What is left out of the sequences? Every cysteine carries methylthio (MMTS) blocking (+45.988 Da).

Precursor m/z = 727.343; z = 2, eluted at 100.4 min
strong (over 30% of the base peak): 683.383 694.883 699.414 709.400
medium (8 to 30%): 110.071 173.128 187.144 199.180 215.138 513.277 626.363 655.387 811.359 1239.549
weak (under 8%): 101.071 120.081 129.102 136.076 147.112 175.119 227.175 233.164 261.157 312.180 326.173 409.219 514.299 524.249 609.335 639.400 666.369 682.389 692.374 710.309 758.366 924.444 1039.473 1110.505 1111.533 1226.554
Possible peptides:
1. TIEADLTADDFSR (99%)
Mods: none; Formula: C61H96N16O25; Matched intensity: 18%; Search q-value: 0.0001; Organism: Saccharomyces cerevisiae; Precursor neutral mass: 1452.671 Da
Peak labels:
120.08: imm F
175.12: y1
187.14: a2
215.14: b2
326.17: b3-H2O
409.22: y3
524.25: y4
710.31: y6
811.36: y7
924.44: y8
1039.47: y9
1110.51: y10
1239.55: y11

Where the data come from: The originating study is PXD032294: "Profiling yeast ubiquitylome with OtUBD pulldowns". Source species: Saccharomyces cerevisiae. Experimental condition: material: whole cell lysate, affinity pulldown eluate; medium: YPD; time: mid-exponential phase. Proteolysis was carried out with trypsin. Analysis was carried out on Q Exactive.